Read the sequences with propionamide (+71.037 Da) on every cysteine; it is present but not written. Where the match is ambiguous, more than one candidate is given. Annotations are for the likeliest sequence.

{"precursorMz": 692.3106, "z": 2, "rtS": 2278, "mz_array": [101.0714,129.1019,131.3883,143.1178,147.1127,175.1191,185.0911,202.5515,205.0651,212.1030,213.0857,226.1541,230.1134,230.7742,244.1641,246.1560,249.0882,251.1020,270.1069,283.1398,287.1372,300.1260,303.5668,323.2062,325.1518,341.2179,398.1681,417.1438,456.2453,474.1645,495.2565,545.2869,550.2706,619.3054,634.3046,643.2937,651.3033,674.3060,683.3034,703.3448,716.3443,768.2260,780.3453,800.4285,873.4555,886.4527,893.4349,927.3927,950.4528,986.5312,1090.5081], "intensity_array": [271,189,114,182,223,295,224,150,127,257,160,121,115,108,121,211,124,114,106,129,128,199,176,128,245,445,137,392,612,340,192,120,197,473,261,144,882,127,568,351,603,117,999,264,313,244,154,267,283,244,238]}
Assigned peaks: 175.1191 = y1, 246.1560 = y2, 780.3453 = y6, 893.4349 = y7, 950.4528 = y8, 230.1134 = b2, 287.1372 = b3, 716.3443 = y6-CH4SO, 886.4527 = y8-CH4SO, 1090.5081 = y10-CH4SO, 212.1030 = b2-H2O, 213.0857 = b2-NH3, 270.1069 = b3-NH3, 417.1438 = b4-NH3, 474.1645 = b5-NH3, 101.0714 = a1, 683.3034 = precursor-H2O 2+
ID: QTGM(+15.99)GISNM(+15.99)WAR - 99%
Mods: oxidation on M4 and oxidation on M9
Elemental formula: C56H90N18O19S2
Precursor mass error: -0.3 ppm
Bond coverage: 7 of 11
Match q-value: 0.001
Source protein: Solute carrier family 22 member 8 (SLC22A8, F1MII8)
Location: 444-455
Order not fixed by the main ion series: Q1-T2, S7-W10

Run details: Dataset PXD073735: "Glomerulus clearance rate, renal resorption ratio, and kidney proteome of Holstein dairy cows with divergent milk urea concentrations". Origin (species): Bos taurus. Recorded for this sample: strain: German Holstein; material: kidney cortex and medulla; medium: total mixed ration, 15% crude protein. The digesting enzyme was trypsin. The data come from Q Exactive HF.